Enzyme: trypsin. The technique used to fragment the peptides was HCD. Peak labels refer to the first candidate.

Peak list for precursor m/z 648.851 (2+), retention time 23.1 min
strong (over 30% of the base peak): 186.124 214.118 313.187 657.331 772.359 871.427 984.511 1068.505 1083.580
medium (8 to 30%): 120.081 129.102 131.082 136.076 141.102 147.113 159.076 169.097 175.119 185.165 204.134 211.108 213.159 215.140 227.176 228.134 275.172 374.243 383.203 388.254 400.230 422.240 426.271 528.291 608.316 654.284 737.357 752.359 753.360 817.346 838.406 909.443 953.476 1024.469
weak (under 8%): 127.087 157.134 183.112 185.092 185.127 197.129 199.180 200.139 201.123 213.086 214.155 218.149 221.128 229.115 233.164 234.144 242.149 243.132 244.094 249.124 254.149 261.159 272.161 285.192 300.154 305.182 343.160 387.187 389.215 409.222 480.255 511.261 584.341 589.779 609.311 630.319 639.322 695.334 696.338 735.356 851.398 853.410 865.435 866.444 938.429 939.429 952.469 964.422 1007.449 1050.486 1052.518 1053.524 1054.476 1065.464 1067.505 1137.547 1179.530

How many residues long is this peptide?
A total of 11 residues.

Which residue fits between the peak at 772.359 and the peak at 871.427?
A difference of 99.068 is observed; it matches valine (V), residue mass 99.068.

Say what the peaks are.
175.119 = y1; 185.165 = internal VI-CO; 186.124 = a2; 213.159 = internal VI; 214.118 = b2; 285.192 = a3; 313.187 = b3; 383.203 = y3-NH3; 400.230 = y3; 426.271 = b4; 511.261 = y4-NH3; 528.291 = y4; 639.322 = y5-H2O; 657.331 = y5; 772.359 = y6; 853.410 = y7-H2O; 871.427 = y7; 984.511 = y8; 1083.580 = y9

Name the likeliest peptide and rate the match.
NVVIVDEQPQR (prob. 99%)

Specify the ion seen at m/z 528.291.
m/z 528.291: y4, the last 4 residues (QPQR), charge 1+.

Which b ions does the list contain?
b2, b3 and b4.